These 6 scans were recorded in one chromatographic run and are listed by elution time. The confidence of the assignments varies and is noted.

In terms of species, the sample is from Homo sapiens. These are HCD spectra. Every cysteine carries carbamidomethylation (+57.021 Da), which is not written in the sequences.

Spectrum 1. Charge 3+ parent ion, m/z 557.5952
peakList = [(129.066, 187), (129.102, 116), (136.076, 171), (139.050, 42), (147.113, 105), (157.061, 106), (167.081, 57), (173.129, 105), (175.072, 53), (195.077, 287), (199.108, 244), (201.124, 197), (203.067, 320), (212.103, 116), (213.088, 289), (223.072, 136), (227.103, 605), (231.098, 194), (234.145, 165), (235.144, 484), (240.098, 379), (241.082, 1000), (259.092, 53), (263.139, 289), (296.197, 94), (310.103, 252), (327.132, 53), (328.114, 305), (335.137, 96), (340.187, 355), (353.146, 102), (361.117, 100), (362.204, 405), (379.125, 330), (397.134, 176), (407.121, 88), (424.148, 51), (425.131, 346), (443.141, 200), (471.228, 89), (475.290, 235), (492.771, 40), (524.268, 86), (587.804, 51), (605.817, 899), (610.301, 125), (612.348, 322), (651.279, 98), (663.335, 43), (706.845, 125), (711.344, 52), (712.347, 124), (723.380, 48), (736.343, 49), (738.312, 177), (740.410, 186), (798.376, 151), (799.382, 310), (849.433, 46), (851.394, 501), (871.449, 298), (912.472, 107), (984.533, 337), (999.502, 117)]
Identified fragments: y1-H2O (129.10) | y1 (147.11) | a2 (231.10) | y2 (234.15) | b2-H2O (241.08) | b2 (259.09) | b3-H2O (328.11) | int(PEL) (340.19) | y4 (362.20) | b4-H2O (443.14) | int(PELM) (471.23) | y5 (475.29) | y9^2 (492.77) | y11^2 (605.82) | y6 (612.35) | y12^2 (663.34) | y13^2 (706.85) | y7-NH3 (723.38) | int(PELMQH) (736.34) | y7 (740.41) | y8 (871.45) | y9 (984.53)
Proposed peptide: EQ[Deamidated]SDPELMQHLGASK - 99%

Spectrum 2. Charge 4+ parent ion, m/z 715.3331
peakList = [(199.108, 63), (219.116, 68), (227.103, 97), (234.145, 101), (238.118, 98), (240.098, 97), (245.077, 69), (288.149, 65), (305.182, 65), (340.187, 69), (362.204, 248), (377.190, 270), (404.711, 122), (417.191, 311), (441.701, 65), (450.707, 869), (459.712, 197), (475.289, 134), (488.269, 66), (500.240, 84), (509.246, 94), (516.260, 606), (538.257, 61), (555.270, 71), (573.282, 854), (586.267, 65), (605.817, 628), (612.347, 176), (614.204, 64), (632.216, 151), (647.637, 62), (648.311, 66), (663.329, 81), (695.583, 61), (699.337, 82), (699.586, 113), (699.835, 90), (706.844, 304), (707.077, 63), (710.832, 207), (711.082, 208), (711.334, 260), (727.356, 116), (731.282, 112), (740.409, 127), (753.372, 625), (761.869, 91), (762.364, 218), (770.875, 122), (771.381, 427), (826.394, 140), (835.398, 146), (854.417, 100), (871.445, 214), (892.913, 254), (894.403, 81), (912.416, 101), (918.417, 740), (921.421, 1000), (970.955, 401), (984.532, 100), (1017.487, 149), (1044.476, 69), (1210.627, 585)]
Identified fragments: int(PT) (199.11) | int(PE) (227.10) | y2 (234.15) | int(DE) (245.08) | b2 (288.15) | y3 (305.18) | int(PEL) (340.19) | y4 (362.20) | b7-H2O^2 (377.19) | b3 (417.19) | b8-H2O^2 (450.71) | b8^2 (459.71) | y5 (475.29) | a4 (488.27) | b9-H2O^2 (500.24) | b9^2 (509.25) | b4 (516.26) | b5-H2O (555.27) | b5 (573.28) | b11-H2O^2 (586.27) | y11^2 (605.82) | y6 (612.35) | y18^3 (647.64) | y12^2 (663.33) | precursor-CH4SO^4 (699.34) | precursor-CH4SO^4 isotope (699.59) | precursor-CH4SO^4 2nd isotope (699.84) | y13^2 (706.84) | precursor-H2O^4 (710.83) | precursor-NH3^4 (711.08) | precursor-NH3^4 isotope (711.33) | y7 (740.41) | b7-H2O (753.37) | y14-H2O^2 (761.87) | y14-NH3^2 (762.36) | y14^2 (770.88) | b7 (771.38) | y15-H2O^2 (826.39) | y15^2 (835.40) | y8-NH3 (854.42) | y8 (871.45) | y16^2 (892.91) | y17-H2O^2 (912.42) | b8 (918.42) | y17^2 (921.42) | y18^2 (970.96) | y9 (984.53) | b9 (1017.49) | y19^2 (1044.48) | y11 (1210.63)
Proposed peptide: RMEVGPTM[Oxidation]VGDEQSDPELMQHLGASK - 99%

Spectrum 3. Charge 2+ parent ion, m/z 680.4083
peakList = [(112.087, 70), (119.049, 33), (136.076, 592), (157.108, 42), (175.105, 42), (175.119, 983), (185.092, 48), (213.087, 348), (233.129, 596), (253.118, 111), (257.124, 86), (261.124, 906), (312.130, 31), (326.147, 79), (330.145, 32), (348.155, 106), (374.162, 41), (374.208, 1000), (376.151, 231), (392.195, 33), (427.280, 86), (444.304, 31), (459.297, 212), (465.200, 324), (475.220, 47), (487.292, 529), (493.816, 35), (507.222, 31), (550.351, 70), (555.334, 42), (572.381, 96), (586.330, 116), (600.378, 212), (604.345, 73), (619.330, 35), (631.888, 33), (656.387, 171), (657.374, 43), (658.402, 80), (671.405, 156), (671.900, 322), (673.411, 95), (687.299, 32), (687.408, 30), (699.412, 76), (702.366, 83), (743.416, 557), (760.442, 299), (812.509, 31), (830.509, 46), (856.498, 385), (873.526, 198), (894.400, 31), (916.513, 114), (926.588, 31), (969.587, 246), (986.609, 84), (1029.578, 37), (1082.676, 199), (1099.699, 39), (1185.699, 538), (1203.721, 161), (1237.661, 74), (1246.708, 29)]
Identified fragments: imm R-NH3 (112.09) | y1-H2O (157.11) | y1 (175.12) | precursor-H2O^2 (671.41) | precursor-NH3^2 (671.90) | b10 (1185.70)
Proposed peptide: [Acetyl]-SMLLLKTRLSR - 40%; none of these - 60%

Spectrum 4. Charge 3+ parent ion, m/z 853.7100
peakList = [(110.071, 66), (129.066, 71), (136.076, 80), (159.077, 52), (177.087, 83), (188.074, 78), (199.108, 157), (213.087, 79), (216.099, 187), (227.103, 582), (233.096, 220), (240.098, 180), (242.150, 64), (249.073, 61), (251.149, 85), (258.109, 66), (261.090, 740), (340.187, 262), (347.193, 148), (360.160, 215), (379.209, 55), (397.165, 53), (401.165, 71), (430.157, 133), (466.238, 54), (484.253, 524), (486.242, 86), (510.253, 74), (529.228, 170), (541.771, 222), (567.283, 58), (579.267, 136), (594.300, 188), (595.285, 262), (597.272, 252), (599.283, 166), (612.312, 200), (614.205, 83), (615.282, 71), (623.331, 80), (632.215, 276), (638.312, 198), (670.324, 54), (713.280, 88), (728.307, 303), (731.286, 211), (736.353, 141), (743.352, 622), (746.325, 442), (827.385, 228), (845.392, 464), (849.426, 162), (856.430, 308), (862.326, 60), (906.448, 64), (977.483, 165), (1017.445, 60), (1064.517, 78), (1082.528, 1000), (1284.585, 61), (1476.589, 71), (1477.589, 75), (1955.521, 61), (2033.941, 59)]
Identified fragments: imm H (110.07) | int(GA) (129.07) | y2-H2O (159.08) | y2 (177.09) | int(PT) (199.11) | int(DP) (213.09) | y3-H2O (216.10) | int(PE) (227.10) | a2 (233.10) | int(EQ-H2O) (240.10) | int(LGA) (242.15) | int(HL) (251.15) | int(EQ) (258.11) | b2 (261.09) | int(PEL) (340.19) | y4 (347.19) | b3 (360.16) | int(QHL) (379.21) | int(MQH) (397.17) | int(VGDE) (401.17) | int(GDEQ) (430.16) | y5-H2O (466.24) | y5 (484.25) | int(PTMVG) (486.24) | int(LMQH) (510.25) | y10^2 (541.77) | y6-H2O (594.30) | y6-NH3 (595.29) | b6-H2O (597.27) | y11^2 (599.28) | y6 (612.31) | b6 (615.28) | b7-H2O (728.31) | y7 (743.35) | b7 (746.33) | b8-H2O (827.39) | b8 (845.39) | y8 (856.43) | b10 (1017.45) | y10-H2O (1064.52) | y10 (1082.53) | y12 (1284.59) | b14 (1476.59) | b14 isotope (1477.59)
Proposed peptide: MEVGPTMVGDEQSDPELMQHLGAS picked at isotope +1 - 70%; MEVGPTMVGDEQ[Deamidated]SDPELMQHLGAS - 20%
The 1 Da shift has two readings: isotope or deamidation.

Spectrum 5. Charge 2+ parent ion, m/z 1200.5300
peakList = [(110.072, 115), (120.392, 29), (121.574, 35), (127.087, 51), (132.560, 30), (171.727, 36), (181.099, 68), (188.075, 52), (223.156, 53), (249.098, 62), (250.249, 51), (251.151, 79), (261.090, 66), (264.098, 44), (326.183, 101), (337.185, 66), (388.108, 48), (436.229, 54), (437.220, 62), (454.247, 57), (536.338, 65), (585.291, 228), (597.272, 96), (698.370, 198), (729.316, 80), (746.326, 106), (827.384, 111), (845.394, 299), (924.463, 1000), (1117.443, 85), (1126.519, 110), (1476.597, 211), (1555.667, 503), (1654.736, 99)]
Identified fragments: imm H (110.07) | int(HL-CO) (223.16) | int(HL) (251.15) | b2 (261.09) | y3 (326.18) | y4-H2O (436.23) | y4-NH3 (437.22) | y4 (454.25) | y5 (585.29) | b6-H2O (597.27) | y6 (698.37) | b7 (746.33) | b8-H2O (827.38) | b8 (845.39) | y8 (924.46) | y10 (1126.52) | b14 (1476.60) | y14 (1555.67) | y15 (1654.74)
Proposed peptide: MEVGPTMVGDEQSDPELMQHLG - 90%

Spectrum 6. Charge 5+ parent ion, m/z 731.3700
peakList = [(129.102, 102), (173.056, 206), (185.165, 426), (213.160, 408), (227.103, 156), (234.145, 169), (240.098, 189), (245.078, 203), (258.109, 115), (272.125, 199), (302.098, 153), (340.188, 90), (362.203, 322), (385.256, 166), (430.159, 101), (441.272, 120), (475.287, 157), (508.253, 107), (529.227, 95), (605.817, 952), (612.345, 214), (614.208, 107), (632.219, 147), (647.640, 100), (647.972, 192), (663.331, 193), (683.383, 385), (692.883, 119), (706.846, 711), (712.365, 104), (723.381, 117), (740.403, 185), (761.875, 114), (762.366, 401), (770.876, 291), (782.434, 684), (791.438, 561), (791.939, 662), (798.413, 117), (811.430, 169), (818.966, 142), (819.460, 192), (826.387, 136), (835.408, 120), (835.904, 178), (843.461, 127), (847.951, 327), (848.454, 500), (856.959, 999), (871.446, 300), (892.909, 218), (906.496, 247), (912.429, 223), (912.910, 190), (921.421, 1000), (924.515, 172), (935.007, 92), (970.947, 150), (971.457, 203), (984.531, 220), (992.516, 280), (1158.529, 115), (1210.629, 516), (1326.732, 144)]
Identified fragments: y1-H2O (129.10) | int(GD) (173.06) | int(PE) (227.10) | y2 (234.15) | int(EQ-H2O) (240.10) | int(DE) (245.08) | int(EQ) (258.11) | int(VGD) (272.13) | int(GDE) (302.10) | int(PEL) (340.19) | y4 (362.20) | int(GDEQ) (430.16) | y5 (475.29) | y11^2 (605.82) | y6 (612.35) | y18^3 (647.64) | y18^3 isotope (647.97) | y12^2 (663.33) | b12-H2O^2 (683.38) | y13^2 (706.85) | y7-NH3 (723.38) | y7 (740.40) | y14-H2O^2 (761.88) | y14-NH3^2 (762.37) | y14^2 (770.88) | b14-H2O^2 (782.43) | b14^2 (791.44) | b14^2 isotope (791.94) | y15-H2O^2 (826.39) | b15-H2O^2 (847.95) | b15-H2O^2 isotope (848.45) | b15^2 (856.96) | y8 (871.45) | y16^2 (892.91) | b16^2 (906.50) | y17-NH3^2 (912.91) | y17^2 (921.42) | b17^2 (935.01) | y18^2 (970.95) | y18^2 isotope (971.46) | y9 (984.53) | b18^2 (992.52) | y11 (1210.63)
Proposed peptide: [Acetyl]-LLISTQIRMEVGPTMVGDEQSDPELMQHLGASK - 99%